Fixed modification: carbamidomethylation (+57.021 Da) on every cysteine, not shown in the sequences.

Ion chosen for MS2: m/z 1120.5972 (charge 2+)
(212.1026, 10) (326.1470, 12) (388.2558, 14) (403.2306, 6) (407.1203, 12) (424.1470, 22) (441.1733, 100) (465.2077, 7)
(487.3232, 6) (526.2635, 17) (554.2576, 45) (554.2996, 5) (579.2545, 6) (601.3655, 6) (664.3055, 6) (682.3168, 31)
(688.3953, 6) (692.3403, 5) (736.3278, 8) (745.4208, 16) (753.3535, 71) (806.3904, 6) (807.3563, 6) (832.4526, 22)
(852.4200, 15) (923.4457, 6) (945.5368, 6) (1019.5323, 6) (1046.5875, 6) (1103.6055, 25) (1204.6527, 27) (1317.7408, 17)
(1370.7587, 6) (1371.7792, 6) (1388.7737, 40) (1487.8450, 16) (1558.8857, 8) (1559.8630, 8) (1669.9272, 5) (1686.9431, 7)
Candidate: (+26)-ANNDIQAVALTGTLSGSNVGALK
Estimated confidence: highly likely
Modifications: an acetaldehyde adduct on the N-terminus
Calculated monoisotopic mass: 2239.1808 Da
Mass error: -0.4 ppm
Explained intensity: 88%
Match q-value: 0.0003
Species: Flavobacterium johnsoniae
Measured neutral mass: 2239.180 Da
Order not shown by the fragments: A1-N2, G20-K23
Marked peaks:
b2: 212.10
b3: 326.15
y4: 388.26
b4-17: 424.15
b4: 441.17
y5: 487.32
a5: 526.26
b5: 554.26
y6: 601.37
b6-18: 664.31
b6: 682.32
y7: 688.40
b7-17: 736.33
y8: 745.42
b7: 753.35
y9: 832.45
b8: 852.42
y10: 945.54
y11: 1046.59
y12: 1103.61
y13: 1204.65
y14: 1317.74
y15-18: 1370.76
y15: 1388.77
y16: 1487.85
y17: 1558.89
y18-17: 1669.93
y18: 1686.94

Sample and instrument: The analysed material came from Flavobacterium johnsoniae UW101. Sample details: strain: UW101; extract: SDS-PAGE gel bands, trypsin digest. Digestion enzyme: trypsin. Instrument for these spectra: Orbitrap Fusion Lumos.